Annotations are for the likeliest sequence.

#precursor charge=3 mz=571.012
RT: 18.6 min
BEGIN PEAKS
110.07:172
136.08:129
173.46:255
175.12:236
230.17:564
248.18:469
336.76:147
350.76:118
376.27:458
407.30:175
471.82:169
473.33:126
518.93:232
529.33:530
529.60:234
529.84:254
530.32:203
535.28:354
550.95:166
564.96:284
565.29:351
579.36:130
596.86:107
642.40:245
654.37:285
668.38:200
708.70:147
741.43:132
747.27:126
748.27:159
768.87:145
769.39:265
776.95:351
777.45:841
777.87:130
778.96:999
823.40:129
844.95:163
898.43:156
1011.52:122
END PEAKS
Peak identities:
376.27 y1
654.37 y3
769.39 y4
898.43 y5
1011.52 y6
350.76 b2 2+
407.30 b3 2+
471.82 b4 2+
529.33 b5 2+
668.38 b7 2+
136.08 imm. Y
230.17 cleaved tag
Candidates:
  [TMT6plex]-K[TMT6plex]ILEDYDK[TMT6plex] (prob. 99%)
PTMs: a TMT 6/10/11-plex tag on the N-terminus, a TMT 6/10/11-plex tag on K1 and a TMT 6/10/11-plex tag on K8
Chemical formula: C70[13C]12H134N13[15N]3O22
Matched intensity: 30%
Backbone bonds with an ion: 5 of 7
Protein: Nucleoporin NUP57 (NUP57, G0S0R2)
Species: Chaetomium thermophilum
Precursor neutral mass: 1710.014 Da
Residues whose order the peaks leave open: K1-I2, Y6-D7

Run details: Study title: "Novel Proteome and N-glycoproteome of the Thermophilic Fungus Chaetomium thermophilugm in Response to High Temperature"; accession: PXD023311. The sample under study is from Thermochaetoides thermophila. Conditions of this sample: strain: CGMCC 3.17990; material: mycelium; medium: CCM medium; time: 3 days growth; temperature: 30, 50 and 55 °C mixed in one TMT set; fraction: 18. Proteins were subjected to digestion with trypsin. Fragmentation: HCD; instrument: Q Exactive Plus.